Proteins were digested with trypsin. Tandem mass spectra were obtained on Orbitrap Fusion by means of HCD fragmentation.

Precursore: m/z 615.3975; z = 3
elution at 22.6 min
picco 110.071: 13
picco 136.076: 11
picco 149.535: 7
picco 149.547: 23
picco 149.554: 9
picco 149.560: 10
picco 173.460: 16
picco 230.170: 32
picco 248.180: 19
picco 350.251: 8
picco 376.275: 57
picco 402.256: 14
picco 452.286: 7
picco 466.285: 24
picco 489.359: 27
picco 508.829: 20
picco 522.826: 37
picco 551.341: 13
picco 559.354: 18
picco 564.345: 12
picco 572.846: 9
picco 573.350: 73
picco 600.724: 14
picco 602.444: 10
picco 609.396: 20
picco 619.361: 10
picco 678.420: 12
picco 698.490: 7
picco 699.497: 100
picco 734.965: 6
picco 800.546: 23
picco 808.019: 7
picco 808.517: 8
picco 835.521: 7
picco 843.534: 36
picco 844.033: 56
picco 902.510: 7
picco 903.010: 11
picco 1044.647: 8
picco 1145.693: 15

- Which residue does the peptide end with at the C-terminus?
  That is lysine (K).

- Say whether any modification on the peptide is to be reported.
  Yes (a TMT 6/10/11-plex tag on the N-terminus, a TMT 6/10/11-plex tag on K2 and a TMT 6/10/11-plex tag on K10).

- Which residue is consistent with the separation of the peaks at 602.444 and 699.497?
  It works out to 97.053, which fits proline (P) (residue mass 97.053).

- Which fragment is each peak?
  - 376.28: y1 +K[TMT6plex]
- 489.36: y2 +I
- 602.44: y3 +L
- 699.50: y4 +P
- 350.25: y4^2
- 800.55: y5 +T
- 402.26: b3^2 +[TMT6plex]-SK[TMT6plex]E
- 466.29: b4^2 +Q
- 1044.65: b5 +L
- 522.83: b5^2
- 1145.69: b6 +T
- 573.35: b6^2
- 678.42: b8^2 +PL
- 734.97: b9^2 +I
- 564.35: b6-18^2
- 609.40: precursor-18^3
- 230.17: tag ion

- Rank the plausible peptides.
  [TMT6plex]-SK[TMT6plex]EQLTPLIK[TMT6plex] (confidence 0.99)

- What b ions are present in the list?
  b3, b4, b5, b6, b8 and b9.

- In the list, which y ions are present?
  y1, y2, y3, y4 and y5.

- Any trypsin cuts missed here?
  It contains 1, located after K2.